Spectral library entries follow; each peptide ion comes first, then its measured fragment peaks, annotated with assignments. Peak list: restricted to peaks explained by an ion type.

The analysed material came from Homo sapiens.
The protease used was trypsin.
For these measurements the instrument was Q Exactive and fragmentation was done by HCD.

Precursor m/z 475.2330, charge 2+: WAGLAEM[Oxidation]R
86.097 <2952> imm L/I
102.055 <325> imm E
159.091 <10000> imm W
175.119 <1184> y1
230.129 <5269> a2
242.149 <257> int AGL
258.123 <3040> b2
258.155 <1292> y2-CH4SO
315.145 <1802> b3
322.154 <1429> y2
387.199 <444> y3-CH4SO
451.197 <768> y3
458.235 <2117> y4-CH4SO
466.717 <845> parent-NH3²⁺
522.234 <2466> y4
571.320 <1396> y5-CH4SO
628.341 <7808> y6-CH4SO
635.320 <1158> y5
692.338 <5933> y6
699.378 <4851> y7-CH4SO
763.375 <4131> y7
Certainty: very strong

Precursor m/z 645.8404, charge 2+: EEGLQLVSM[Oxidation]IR
101.071 <1844> imm Q
102.055 <845> a1
143.118 <2344> int GL-CO
171.113 <1414> int GL
175.119 <1672> y1
187.071 <444> int EG
214.155 <324> int LQ-CO
231.097 <2866> a2
241.081 <4167> b2-H2O
242.150 <1487> int LQ
259.092 <2100> b2
288.203 <1091> y2
298.103 <2588> b3-H2O
299.171 <1951> int GLQ
311.173 <245> y5²⁺
316.113 <3770> b3
371.239 <410> y3-CH4SO
401.203 <1376> a4
411.187 <3687> b4-H2O
412.254 <360> int GLQL
422.739 <1541> y7-H2O²⁺
428.213 <1295> int EGLQ
429.197 <760> b4
431.744 <157> y7²⁺
435.239 <1156> y3
458.272 <2764> y4-CH4SO
522.271 <10000> y4
539.246 <2554> b5-H2O
557.256 <583> b5
557.338 <3711> y5-CH4SO
621.338 <9082> y5
652.329 <1898> b6-H2O
670.425 <4902> y6-CH4SO
734.422 <9668> y6
798.482 <5166> y7-CH4SO
844.471 <343> y7-H2O
845.458 <1821> y7-NH3
862.480 <8369> y7
911.569 <383> y8-CH4SO
968.588 <2219> y9-CH4SO
975.569 <603> y8
1032.585 <2700> y9
Certainty: very strong

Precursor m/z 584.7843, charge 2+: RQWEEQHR
110.072 <1649> imm H
112.087 <778> imm R-NH3
157.108 <1869> y1-H2O
175.119 <7630> y1
312.177 <441> y2
440.236 <1209> y3
498.225 <329> y7-NH3²⁺
569.281 <1459> y4
575.776 <1384> parent-H2O²⁺
576.271 <10000> parent-NH3²⁺
600.290 <1070> b4
729.329 <1497> b5
857.385 <1323> b6
884.400 <997> y6
966.453 <969> a7
994.451 <2942> b7
1012.468 <1772> y7
Certainty: very strong

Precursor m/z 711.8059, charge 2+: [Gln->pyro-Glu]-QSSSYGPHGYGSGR
136.076 <3033> imm Y
355.122 <2457> b4-H2O
367.171 <938> y7²⁺
373.133 <1535> b4
376.193 <2821> y4
406.692 <1649> y8-H2O²⁺
415.697 <2449> y8²⁺
444.208 <5495> y9²⁺
525.740 <2376> y10²⁺
539.257 <1611> y5
596.278 <10000> y6
702.796 <4321> parent-H2O²⁺
733.334 <2116> y7
799.337 <2254> a8
827.327 <2701> b8
830.394 <3518> y8
887.408 <7221> y9
Certainty: very strong